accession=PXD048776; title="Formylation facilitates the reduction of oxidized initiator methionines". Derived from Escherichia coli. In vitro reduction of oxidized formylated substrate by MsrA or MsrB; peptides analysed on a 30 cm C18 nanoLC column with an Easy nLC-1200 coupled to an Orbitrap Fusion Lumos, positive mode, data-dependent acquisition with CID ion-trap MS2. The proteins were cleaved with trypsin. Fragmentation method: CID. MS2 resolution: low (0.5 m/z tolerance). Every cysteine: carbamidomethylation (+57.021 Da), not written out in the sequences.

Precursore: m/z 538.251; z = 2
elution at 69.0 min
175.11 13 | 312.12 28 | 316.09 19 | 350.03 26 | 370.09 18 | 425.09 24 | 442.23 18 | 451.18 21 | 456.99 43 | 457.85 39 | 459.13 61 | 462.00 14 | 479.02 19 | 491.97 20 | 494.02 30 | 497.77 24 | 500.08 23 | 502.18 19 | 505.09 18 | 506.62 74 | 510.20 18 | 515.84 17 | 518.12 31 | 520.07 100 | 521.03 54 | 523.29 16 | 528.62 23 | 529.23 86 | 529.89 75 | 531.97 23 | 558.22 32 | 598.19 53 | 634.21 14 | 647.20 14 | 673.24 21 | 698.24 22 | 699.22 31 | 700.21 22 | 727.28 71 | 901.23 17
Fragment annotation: {"175.11": "y1", "312.12": "y2", "459.13": "y3", "558.22": "y4", "673.24": "y5", "316.09": "b3", "518.12": "b5", "901.23": "b8", "451.18": "b8²⁺", "500.08": "b5-H2O", "442.23": "y3-NH3 or b8-H2O²⁺", "529.23": "precursor-H2O²⁺"}
Peptide: (pyro)-QGFSDVFHR 99%
Intensity explained: 29%; Cleavages seen: 6 of 8; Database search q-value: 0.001; From protein: Uncharacterized protein YbjD (ybjD, P75828); Stretches of unproven order: Q1-F3